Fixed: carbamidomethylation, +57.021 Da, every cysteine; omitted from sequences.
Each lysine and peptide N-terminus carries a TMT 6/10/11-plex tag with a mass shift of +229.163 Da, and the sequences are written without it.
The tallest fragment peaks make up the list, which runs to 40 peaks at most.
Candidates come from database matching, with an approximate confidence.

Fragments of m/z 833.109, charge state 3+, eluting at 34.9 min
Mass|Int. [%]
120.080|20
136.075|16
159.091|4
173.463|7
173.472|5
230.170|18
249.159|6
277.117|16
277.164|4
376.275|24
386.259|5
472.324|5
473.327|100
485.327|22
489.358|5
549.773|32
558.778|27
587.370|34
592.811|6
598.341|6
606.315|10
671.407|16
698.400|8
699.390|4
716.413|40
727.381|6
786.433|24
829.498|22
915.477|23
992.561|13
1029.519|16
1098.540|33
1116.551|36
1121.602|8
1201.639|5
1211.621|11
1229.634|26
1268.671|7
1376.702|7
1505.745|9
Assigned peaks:
m/z 376.275: y1
m/z 473.327: y2
m/z 587.370: y3
m/z 716.413: y4
m/z 829.498: y5
m/z 992.561: y6
m/z 1121.602: y7
m/z 1268.671: y8
m/z 386.259: b2
m/z 485.327: b3
m/z 671.407: b4
m/z 786.433: b5
m/z 915.477: b6
m/z 1029.519: b7
m/z 1116.551: b8
m/z 1229.634: b9
m/z 1376.702: b10
m/z 1505.745: b11
m/z 698.400: y4-18
m/z 699.390: y4-17
m/z 1098.540: b8-18
m/z 1211.621: b9-18
m/z 1201.639: a9
m/z 277.117: int. FE
m/z 120.080: imm F
m/z 136.075: imm Y
m/z 159.091: imm W
m/z 230.170: cleaved tag
Best candidate: GVVWDENSLFEYLENPK
Estimated probability: 0.90
Molecular formula: C110[13C]8H175N23[15N]2O34 | Theoretical neutral mass: 2496.2942 Da | Cleavages seen: 15 of 16 | Protein: Cytochrome c (CTHT_0002850, G0RZG2) | Position in protein: 61-77 | Protein's organism: Chaetomium thermophilum

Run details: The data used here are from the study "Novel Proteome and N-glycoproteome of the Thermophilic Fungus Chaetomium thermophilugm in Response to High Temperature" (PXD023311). The sample was prepared from Thermochaetoides thermophila. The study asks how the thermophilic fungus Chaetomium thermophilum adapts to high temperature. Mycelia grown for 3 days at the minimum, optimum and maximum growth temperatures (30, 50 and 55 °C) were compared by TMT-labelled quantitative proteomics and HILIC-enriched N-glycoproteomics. Sample details: strain: CGMCC 3.17990; material: mycelium; medium: CCM medium; time: 3 days growth; temperature: 30, 50 and 55 °C mixed in one TMT set; fraction: 18. Proteins were proteolysed with trypsin. Instrument used: Q Exactive Plus. Fragmentation used: HCD.